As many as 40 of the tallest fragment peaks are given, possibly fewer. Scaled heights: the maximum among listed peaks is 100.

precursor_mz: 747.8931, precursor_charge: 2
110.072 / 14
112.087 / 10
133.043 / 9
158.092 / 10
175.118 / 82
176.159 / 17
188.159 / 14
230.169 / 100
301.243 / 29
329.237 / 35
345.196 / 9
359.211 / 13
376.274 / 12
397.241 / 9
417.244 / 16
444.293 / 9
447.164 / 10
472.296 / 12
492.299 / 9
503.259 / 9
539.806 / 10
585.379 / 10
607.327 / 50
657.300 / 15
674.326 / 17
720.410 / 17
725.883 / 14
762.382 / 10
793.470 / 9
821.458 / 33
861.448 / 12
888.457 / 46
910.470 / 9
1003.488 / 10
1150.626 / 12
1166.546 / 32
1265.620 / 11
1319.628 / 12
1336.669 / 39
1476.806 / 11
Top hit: [TMT6plex]-VYDLTPLC[Carbamidomethyl]ER
Confidence in the match: near certain, 99%
Alternatives: none found
PTMs: a TMT 6/10/11-plex tag on the N-terminus and carbamidomethylation on C8 | Chemical formula: C63[13C]4H108N15[15N]O20S | Calculated mass: 1493.7751 Da | Backbone bonds with an ion: 6 of 9 | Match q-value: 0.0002 | Protein's organism: Nematostella vectensis | Measured neutral mass: 1493.772 Da | Stretches of unproven order: P6-E9
Peak annotations:
m/z 112.087: imm. R-NH3
m/z 133.043: imm. C(cam)
m/z 158.092: y1-NH3
m/z 175.118: y1
m/z 230.169: intact tag
m/z 301.243: a1
m/z 329.237: b1
m/z 447.164: y3-NH3
m/z 492.299: b2
m/z 607.327: b3
m/z 657.300: y5-NH3
m/z 674.326: y5
m/z 720.410: b4
m/z 821.458: b5
m/z 888.457: y7
m/z 1003.488: y8
m/z 1166.546: y9

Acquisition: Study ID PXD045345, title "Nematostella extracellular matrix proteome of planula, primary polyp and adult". Organism(s): Nematostella vectensis. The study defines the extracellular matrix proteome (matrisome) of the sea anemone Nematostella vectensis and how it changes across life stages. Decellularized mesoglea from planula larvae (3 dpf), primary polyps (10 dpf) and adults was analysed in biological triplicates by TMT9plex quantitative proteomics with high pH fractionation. Recorded for this sample: material: decellularized mesoglea (extracellular matrix). Proteins were proteolysed with trypsin. The experiment used Q Exactive as its mass spectrometer.